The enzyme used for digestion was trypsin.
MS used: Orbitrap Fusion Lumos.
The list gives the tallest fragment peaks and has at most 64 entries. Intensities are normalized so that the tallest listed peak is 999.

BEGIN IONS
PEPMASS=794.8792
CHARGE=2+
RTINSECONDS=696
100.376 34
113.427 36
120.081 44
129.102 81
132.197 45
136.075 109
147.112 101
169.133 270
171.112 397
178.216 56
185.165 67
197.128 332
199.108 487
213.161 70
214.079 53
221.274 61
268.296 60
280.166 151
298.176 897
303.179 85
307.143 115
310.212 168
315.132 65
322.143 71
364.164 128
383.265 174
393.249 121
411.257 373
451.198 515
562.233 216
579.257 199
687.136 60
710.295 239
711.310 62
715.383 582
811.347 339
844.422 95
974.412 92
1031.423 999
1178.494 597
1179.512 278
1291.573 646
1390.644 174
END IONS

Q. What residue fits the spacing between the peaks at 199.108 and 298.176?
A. The two peaks differ by 99.068; this matches valine (V), residue mass 99.068.

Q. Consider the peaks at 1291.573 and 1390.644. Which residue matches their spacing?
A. The gap amounts to 99.071; the matching residue is valine (V) at residue mass 99.068.

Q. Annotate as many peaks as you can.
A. 147.112: y1, 307.143: y2, 364.164: y3, 451.198: y4, 579.257: y5, 710.295: y6, 811.347: y7, 974.412: y8, 1031.423: y9, 1178.494: y10, 1291.573: y11, 1390.644: y12, 199.108: b2, 298.176: b3, 411.257: b4, 129.102: y1-H2O, 562.233: y5-NH3, 280.166: b3-H2O, 393.249: b4-H2O, 171.112: a2, 383.265: a4, 169.133: internal-PV-CO, 185.165: internal-VL-CO, 197.128: internal-PV, 213.161: internal-VL, 310.212: internal-PVL, 120.081: immonium F, 136.075: immonium Y

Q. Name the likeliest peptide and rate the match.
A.
* TPVLFGYTMQSGC[+57.0215]K: almost certain

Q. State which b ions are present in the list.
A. b2, b3 and b4.